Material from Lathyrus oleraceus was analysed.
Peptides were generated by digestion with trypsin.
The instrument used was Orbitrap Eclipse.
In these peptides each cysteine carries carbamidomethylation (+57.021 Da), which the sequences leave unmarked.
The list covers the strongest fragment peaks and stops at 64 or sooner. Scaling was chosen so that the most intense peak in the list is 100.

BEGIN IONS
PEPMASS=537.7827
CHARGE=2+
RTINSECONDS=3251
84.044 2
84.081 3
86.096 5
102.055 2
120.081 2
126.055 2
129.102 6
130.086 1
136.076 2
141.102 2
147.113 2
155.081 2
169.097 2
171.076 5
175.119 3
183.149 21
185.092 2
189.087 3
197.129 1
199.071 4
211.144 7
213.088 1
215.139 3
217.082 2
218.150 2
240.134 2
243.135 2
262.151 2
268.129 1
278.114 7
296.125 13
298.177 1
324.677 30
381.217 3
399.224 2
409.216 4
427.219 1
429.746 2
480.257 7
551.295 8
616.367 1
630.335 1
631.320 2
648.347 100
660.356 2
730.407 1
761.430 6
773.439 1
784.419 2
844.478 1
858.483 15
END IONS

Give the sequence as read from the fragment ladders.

Precursor at m/z 537.7827 and 2+, hence neutral mass 1073.551 Da.

Start at 19.018 (water plus a proton) and follow the y series from the C-terminus:
y1 175.119: +156.101 = R
y2 262.151: +87.032 = S
y3 409.216: +147.065 = F
y4 480.257: +71.041 = A
y5 551.295: +71.038 = A
y6 648.347: +97.052 = P
y7 761.430: +113.083 = L/I
y8 858.483: +97.053 = P
The gap from the last y ion to the whole peptide (MH+) is 216.08, which corresponds to a gap that fits D + T, or E + S (order open)

For the b series, read from the N-terminus and start from a proton (1.007):
b2 217.082: +216.075 = a gap that fits D + T, or E + S (order open)
b4 427.219: +210.137 = a gap that fits L/I + P (order open)

Together the steps give <gap 216.075>PLPAAFSR, with each open stretch written as its mass. Any L could be I.

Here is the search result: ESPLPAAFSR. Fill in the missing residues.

216.075 = ES (calculated 216.075)
Whole peptide: calculated 1073.551 Da, measured 1073.551.

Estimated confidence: 0.99
Ions assigned: 84.044 [Imm-E-H2O]; 86.096 [Imm-L/I]; 102.055 [a1]; 120.081 [Imm-F]; 141.102 [internal PA-CO]; 169.097 [internal PA]; 175.119 [y1]; 183.149 [internal PL-CO]; 185.092 [internal SP]; 189.087 [a2]; 199.071 [b2-H2O]; 211.144 [internal PL]; 217.082 [b2]; 240.134 [internal PAA]; 262.151 [y2]; 296.125 [b3-H2O]; 298.177 [internal SPL]; 324.677 [y6^2+]; 381.217 [y7^2+]; 399.224 [a4]; 409.216 [y3]; 427.219 [b4]; 429.746 [y8^2+]; 480.257 [y4]; 551.295 [y5]; 630.335 [y6-H2O]; 631.320 [y6-NH3]; 648.347 [y6]; 761.430 [y7]; 858.483 [y8]